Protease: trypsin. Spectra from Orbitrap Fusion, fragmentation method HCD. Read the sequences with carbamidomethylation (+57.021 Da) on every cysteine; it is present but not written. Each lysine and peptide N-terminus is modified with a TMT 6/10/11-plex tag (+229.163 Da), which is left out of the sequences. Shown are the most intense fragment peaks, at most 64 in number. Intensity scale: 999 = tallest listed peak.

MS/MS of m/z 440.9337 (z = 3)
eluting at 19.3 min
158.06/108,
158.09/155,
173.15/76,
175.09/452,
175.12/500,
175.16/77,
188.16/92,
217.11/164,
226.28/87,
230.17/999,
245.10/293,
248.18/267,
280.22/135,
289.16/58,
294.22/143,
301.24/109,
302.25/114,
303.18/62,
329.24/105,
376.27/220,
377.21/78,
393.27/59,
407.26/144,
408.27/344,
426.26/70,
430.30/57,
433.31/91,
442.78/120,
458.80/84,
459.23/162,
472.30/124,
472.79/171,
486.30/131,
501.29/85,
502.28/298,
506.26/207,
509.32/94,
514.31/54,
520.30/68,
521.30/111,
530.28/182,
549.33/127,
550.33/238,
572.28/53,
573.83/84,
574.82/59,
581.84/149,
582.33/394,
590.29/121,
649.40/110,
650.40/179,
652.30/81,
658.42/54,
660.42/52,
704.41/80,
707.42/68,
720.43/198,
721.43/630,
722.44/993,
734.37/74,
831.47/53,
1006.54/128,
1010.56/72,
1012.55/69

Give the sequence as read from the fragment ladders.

The precursor m/z of 440.9337 at charge 3+ translates to a neutral mass of 1319.779 Da.

Take water plus a proton (19.018) as the start and read the y series from the C-terminus:
y1 175.12: +156.10 = R
y3 377.21: +202.09 = tentatively A + M, or T + T, order unknown
y4 506.26: +129.05 = E
y6 734.37: +228.11 = tentatively D + L/I, or E + V, or M + P, order unknown
The whole peptide (MH+) lies 586.42 above the last y ion, matching K(+229.16) with the terminal +229.16

Together the steps give K<228.11>E<202.09>R, with each open stretch written as its mass.

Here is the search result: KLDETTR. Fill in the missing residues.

228.11 Da is LD, whose residues add up to 228.111.
202.09 Da is TT, whose residues add up to 202.095.
Total: 1319.781 Da calculated, 1319.779 Da from the precursor.

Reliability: 98%
Interpreted peaks:
  158.09 y(1)-NH3
  175.12 y(1)
  230.17 whole tag
  294.22 b(1)++
  377.21 y(3)
  408.27 b(3)++
  472.79 b(4)++
  506.26 y(4)
  514.31 b(5)-H2O++
  734.37 y(6)